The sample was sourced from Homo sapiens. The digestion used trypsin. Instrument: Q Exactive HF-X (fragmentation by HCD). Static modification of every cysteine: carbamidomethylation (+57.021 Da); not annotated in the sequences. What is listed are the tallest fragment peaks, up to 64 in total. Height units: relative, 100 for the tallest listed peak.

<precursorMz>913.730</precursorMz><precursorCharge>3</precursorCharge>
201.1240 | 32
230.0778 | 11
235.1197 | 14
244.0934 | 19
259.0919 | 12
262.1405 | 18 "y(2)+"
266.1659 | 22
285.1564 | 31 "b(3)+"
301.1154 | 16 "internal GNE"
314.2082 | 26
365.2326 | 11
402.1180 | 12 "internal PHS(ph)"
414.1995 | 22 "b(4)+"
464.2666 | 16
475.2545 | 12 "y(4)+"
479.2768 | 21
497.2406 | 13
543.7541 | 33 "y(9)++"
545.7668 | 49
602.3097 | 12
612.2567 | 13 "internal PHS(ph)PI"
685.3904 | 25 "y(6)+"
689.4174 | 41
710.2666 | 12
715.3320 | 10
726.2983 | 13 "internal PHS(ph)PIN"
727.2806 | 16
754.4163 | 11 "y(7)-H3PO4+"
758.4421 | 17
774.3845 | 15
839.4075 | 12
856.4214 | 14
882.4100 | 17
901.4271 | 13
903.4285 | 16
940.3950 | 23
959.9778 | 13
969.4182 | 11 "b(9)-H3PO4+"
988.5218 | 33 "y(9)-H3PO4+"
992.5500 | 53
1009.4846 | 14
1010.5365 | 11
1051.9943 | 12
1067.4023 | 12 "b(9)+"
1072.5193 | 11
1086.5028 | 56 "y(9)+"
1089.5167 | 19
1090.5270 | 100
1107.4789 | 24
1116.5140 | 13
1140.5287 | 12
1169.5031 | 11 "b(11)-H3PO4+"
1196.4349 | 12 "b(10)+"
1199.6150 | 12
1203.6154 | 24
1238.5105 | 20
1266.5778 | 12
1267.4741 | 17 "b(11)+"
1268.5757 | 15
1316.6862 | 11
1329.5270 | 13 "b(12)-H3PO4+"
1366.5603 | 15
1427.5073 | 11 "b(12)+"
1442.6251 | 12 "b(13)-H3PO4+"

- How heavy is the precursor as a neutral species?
  Take the m/z, subtract 1.00728, multiply what remains by 3, and you get 2738.168 Da.

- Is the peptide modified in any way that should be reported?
  Yes, the peptide bears phosphorylation on S6 and phosphorylation on S17.

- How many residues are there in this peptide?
  Number of residues: 23.

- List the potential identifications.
  * IGNEES(ph)DLEEACILPHS(ph)PINVDK, high

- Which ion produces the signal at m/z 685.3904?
  Peak m/z 685.3904 -> y(6)+: the last 6 residues (PINVDK), charge 1+.

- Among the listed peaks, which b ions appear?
  b3, b4, b9, b10, b11 and b12.